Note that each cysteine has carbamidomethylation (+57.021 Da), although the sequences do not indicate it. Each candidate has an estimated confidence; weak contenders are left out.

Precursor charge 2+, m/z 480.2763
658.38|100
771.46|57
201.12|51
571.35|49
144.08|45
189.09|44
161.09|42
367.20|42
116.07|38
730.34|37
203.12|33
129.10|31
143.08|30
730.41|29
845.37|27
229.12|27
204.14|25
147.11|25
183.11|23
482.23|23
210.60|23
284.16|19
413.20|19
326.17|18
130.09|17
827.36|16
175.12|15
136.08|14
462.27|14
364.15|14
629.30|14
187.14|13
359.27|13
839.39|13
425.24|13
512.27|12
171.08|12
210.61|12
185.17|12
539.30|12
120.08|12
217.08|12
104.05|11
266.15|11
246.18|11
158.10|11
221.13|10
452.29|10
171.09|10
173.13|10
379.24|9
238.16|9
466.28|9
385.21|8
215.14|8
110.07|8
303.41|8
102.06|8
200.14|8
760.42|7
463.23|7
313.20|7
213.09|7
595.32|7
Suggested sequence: STISPDLVK [high]
Modifications: none | Precursor mass error: +4.7 ppm | Intensity explained: 36% | Backbone bonds with an ion: 6 of 8 | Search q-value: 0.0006 | Observed mass: 958.538 Da | Residues the ladder does not order: S1-T2, P5-D6
Annotated peaks:
| m/z | ion |
|---|---|
| 129.10 | y1-H2O |
| 130.09 | y1-NH3 |
| 147.11 | y1 |
| 161.09 | a2 |
| 171.08 | b2-H2O |
| 189.09 | b2 |
| 246.18 | y2 |
| 284.16 | b3-H2O |
| 326.17 | internal PDL |
| 359.27 | y3 |
| 413.20 | internal ISPD |
| 425.24 | internal PDLV |
| 571.35 | y5 |
| 658.38 | y6 |
| 771.46 | y7 |

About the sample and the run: Sample origin: Drosophila melanogaster. The digestion used trypsin. The method of fragmentation was HCD.